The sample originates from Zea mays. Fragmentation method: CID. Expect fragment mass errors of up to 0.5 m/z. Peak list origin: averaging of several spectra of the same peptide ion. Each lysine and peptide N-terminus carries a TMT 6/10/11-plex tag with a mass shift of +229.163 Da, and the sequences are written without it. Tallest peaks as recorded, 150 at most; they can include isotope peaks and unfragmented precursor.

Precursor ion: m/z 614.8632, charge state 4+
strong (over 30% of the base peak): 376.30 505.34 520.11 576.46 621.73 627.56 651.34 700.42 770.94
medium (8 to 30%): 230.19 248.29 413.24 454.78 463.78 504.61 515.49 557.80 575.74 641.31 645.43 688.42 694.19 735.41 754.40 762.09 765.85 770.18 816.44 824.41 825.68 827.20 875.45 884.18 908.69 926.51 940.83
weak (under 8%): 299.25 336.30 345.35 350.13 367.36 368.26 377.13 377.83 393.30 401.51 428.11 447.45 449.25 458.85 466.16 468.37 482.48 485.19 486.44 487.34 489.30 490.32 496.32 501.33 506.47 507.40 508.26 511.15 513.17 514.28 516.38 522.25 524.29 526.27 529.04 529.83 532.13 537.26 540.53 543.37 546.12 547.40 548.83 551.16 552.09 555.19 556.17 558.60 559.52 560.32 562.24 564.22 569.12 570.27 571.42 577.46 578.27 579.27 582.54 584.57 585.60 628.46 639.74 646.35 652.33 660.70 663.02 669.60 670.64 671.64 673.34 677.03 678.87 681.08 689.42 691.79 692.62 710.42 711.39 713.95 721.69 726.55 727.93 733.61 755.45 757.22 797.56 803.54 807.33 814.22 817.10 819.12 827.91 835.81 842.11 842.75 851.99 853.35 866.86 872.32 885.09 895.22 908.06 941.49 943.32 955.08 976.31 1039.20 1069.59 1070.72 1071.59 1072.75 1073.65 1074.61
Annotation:
576.46  y3
505.34  y2
621.73  b11^2+
376.30  y1
770.94  b14^2+
700.42  y11^2+
762.09  b14-H2O^2+
754.40  b6
557.80  b10^2+
641.31  b5
735.41  b13^2+
825.68  b7
765.85  y12^2+
875.45  b16-H2O^2+
908.69  y15^2+ or b8-H2O
816.44  y13^2+
926.51  b8
577.46  y3 isotope
377.13  y1 isotope
803.54  y5
755.45  b6 isotope
506.47  y2 isotope
First choice: IGLAGLATMGQNLALNIAEK (near certain)
PTMs: only the fixed ones
Elemental formula: C103[13C]8H192N26[15N]2O31S
Calculated mass: 2455.4238 Da
Intensity explained: 36%
Order not shown by the fragments: I1-G5, N12-L13, N16-I17